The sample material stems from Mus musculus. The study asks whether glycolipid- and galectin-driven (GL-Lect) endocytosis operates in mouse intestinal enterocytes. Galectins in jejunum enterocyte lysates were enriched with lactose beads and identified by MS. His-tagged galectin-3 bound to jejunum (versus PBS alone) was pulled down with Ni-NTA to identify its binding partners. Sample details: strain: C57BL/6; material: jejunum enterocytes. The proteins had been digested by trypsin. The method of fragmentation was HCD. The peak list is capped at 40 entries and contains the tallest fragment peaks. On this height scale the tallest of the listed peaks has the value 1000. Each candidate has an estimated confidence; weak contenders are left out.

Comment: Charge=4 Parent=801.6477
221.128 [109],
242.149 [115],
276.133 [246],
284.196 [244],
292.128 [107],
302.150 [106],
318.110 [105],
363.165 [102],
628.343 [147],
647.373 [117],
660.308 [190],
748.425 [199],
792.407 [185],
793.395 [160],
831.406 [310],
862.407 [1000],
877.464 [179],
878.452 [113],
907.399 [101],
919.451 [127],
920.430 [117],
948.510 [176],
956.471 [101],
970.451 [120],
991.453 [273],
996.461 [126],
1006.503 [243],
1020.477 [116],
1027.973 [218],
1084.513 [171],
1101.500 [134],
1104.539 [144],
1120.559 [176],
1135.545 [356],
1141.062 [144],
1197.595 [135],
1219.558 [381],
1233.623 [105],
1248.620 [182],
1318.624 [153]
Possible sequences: {"ATFQAYQILIGKDM(ox)EETIEEETSGDLKK": "90%"}
Modified residues: oxidation on M14
Molecular formula: C139H223N33O51S
Error: +0.8 ppm
Intensity explained: 39%
Bonds covered: 11 of 27
Protein match: Annexin A13 (Anxa13, Q99JG3)
Location: 208-235
Observed mass: 3202.562 Da
Fragment ions: [(284.20, "internal LIG"), (302.15, "b3-18"), (363.17, "internal QAY"), (647.37, "y6"), (748.43, "y7"), (877.46, "y8"), (919.45, "y24^3"), (1006.50, "y9"), (1027.97, "y18^2"), (1084.51, "y19^2"), (1135.55, "y10"), (1141.06, "y20^2"), (1197.60, "y21^2"), (1219.56, "b21-18^2"), (1248.62, "y11")]